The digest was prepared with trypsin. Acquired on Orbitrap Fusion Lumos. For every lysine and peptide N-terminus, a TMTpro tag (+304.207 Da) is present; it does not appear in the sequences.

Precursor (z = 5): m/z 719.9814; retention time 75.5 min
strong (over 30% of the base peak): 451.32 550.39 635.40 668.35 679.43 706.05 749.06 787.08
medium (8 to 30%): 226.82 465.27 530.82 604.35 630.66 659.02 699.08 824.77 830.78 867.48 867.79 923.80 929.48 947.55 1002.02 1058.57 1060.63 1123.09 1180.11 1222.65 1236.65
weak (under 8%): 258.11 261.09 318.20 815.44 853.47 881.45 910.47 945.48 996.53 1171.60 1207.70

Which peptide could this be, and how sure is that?
RAVIESENSAERDQLLENLQEGMEVK
Chance of being right: 99%

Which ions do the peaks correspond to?
int QE: 258.11
int ME: 261.09
y1: 451.32
y2: 550.39
b14^3: 630.66
b15^3: 668.35
y3: 679.43
b16^3: 706.05
b17^3: 749.06
b18^3: 787.08
b19^3: 824.77
b13^2: 881.45
b21^3: 910.47
b22^3: 929.48
b14^2: 945.48
y6: 996.53
b15^2: 1002.02
b16^2: 1058.57
b17^2: 1123.09
b18-17^2: 1171.60
b18^2: 1180.11
b19^2: 1236.65
Another precursor seems to contribute: VIQGTSGLFVAM[Oxidation]PSK (3+), giving y3 635.40, y5 853.47, b7 947.55, b8 1060.63, b9 1207.70